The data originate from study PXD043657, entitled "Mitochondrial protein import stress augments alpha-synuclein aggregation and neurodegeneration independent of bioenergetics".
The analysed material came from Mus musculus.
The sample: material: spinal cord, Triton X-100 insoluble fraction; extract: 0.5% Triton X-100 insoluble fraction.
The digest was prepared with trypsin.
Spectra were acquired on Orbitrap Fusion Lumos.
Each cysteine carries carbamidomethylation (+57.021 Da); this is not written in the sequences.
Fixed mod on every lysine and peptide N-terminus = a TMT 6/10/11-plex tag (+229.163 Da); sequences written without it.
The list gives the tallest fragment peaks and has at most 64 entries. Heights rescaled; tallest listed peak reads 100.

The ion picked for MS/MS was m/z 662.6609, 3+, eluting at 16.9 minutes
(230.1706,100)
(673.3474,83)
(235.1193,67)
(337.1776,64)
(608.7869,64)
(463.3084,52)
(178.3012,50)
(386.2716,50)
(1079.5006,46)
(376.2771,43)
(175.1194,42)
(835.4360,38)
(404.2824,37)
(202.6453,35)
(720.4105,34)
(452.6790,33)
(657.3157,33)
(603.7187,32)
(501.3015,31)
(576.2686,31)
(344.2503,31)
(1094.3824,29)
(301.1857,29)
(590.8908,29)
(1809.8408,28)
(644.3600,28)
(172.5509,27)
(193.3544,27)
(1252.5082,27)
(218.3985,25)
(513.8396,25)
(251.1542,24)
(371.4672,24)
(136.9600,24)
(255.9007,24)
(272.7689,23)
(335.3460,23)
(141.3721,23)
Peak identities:
230.17  cleaved tag
235.12  internal-PH
251.15  b2^2
337.18  b4^2
376.28  y1
386.27  b1
463.31  y2
501.30  b2
576.27  b8^2
608.79  y8^2
657.32  y9^2
673.35  b4
720.41  y4
835.44  y5
1079.50  y7
What it could be:
#1 RN[Deamidated]GDPHEDDEQSK: 0.98
Modified residues: deamidation on N2 | Mass error: +5.9 ppm | Explained intensity: 53% | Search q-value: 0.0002 | Residues whose order the peaks leave open: G3-D4, E7-D8, E10-Q11